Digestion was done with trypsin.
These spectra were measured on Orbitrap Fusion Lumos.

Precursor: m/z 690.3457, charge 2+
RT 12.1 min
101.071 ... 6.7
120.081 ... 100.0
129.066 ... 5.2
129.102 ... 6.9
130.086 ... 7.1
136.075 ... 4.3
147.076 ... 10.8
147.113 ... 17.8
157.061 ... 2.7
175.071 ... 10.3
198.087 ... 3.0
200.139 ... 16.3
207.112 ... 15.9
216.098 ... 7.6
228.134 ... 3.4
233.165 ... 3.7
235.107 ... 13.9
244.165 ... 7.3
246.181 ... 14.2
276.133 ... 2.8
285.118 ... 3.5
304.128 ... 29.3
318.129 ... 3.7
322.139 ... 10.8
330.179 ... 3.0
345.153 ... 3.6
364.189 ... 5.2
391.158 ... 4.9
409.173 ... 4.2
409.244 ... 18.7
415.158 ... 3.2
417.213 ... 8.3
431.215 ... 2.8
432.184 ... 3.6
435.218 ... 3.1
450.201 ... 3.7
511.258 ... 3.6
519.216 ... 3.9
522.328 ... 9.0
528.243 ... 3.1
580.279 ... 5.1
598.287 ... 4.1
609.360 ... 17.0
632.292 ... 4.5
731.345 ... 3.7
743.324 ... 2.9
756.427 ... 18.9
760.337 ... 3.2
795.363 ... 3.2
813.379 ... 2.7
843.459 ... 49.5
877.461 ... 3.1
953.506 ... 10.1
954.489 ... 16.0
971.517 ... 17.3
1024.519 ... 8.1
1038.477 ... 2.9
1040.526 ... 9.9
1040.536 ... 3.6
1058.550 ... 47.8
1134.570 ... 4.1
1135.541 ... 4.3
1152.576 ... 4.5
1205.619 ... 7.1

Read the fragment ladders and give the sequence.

With m/z 690.3457 and charge 2+, the precursor has a neutral mass of 1378.677 Da.

The y ions, taken from the C-terminus, build up from water plus a proton (19.018):
y1 147.113: +128.095 = K
y2 246.181: +99.068 = V
y3 409.244: +163.063 = Y
y4 522.328: +113.084 = L/I
y5 609.360: +87.032 = S
y6 756.427: +147.067 = F
y7 843.459: +87.032 = S
y8 971.517: +128.058 = Q
y9 1058.550: +87.033 = S
y10 1205.619: +147.069 = F
Difference between MH+ and the last y ion: 174.07 = maybe S + S

b series read N-terminus first; origin at a proton (1.007):
b2 175.071: +174.064 = maybe S + S
b3 322.139: +147.068 = F
b4 409.173: +87.034 = S

Sequence with mass gaps: (174.064 Da)FSQSFSLYVK. L is written for L/I.

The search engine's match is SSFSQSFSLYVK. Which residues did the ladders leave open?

174.064 Da is SS, whose residues add up to 174.064.
Its calculated mass is 1378.677 Da, and the precursor gives 1378.677.

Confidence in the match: secure, 99%
Fragment ions: y1 at 147.113; y2 at 246.181; y3 at 409.244; y4 at 522.328; y5 at 609.360; y6 at 756.427; y7 at 843.459; y8 at 971.517; y9 at 1058.550; y10 at 1205.619; b2 at 175.071; b3 at 322.139; b4 at 409.173; y1-H2O at 129.102; y1-NH3 at 130.086; y8-H2O at 953.506; y8-NH3 at 954.489; y9-H2O at 1040.536; b2-H2O at 157.061; b3-H2O at 304.128; b4-H2O at 391.158; b5-H2O at 519.216; a2 at 147.076; int SQ-H2O at 198.087; int SF-CO at 207.112; int SQ at 216.098; int SF at 235.107; int SLY at 364.189; int SFSQ at 450.201; imm(Q) at 101.071; imm(F) at 120.081; imm(Y) at 136.075